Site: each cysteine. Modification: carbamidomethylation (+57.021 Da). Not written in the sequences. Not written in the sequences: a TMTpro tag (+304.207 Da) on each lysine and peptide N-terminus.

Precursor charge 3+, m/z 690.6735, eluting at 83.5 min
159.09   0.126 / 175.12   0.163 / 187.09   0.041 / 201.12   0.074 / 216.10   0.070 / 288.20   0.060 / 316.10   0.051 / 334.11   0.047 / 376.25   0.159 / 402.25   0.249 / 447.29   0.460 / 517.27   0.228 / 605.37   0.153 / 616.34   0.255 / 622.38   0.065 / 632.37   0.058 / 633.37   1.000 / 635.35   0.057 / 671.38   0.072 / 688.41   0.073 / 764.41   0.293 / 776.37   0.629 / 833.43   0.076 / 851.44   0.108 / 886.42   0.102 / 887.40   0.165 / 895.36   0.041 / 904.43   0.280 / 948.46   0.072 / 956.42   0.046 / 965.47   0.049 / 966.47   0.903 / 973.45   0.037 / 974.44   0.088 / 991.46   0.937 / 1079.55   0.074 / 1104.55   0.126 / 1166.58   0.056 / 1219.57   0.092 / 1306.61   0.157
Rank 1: AAWMSDISQCVDNIR
Confidence: 99%
Modifications: only the fixed ones; Formula: C81[13C]7H141N23[15N]2O28S2; Monoisotopic mass: 2068.9995 Da; Share of listed intensity explained: 94%
Matched peaks: 175.12 -> y1+, 288.20 -> y2+, 402.25 -> y3+, 517.27 -> y4+, 616.34 -> y5+, 776.37 -> y6+, 904.43 -> y7+, 991.46 -> y8+, 1104.55 -> y9+, 1219.57 -> y10+, 1306.61 -> y11+, 376.25 -> b1+, 447.29 -> b2+, 633.37 -> b3+, 764.41 -> b4+, 851.44 -> b5+, 966.47 -> b6+, 1079.55 -> b7+, 1166.58 -> b8+, 886.42 -> y7-H2O+, 887.40 -> y7-NH3+, 973.45 -> y8-H2O+, 974.44 -> y8-NH3+, 833.43 -> b5-H2O+, 948.46 -> b6-H2O+, 605.37 -> a3+, 201.12 -> int IS, 216.10 -> int SQ, 316.10 -> int MSD-H2O, 334.11 -> int MSD, 159.09 -> immonium W

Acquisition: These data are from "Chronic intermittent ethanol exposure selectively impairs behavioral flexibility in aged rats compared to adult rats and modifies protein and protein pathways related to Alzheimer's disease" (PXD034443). Derived from Rattus norvegicus. Conditions of this sample: material: hippocampus; time: aged (70 weeks old at start); tmt mix: ethanol gavage and water gavage rats; fraction: 3. Digest: trypsin. The mass spectrometer was Q Exactive HF.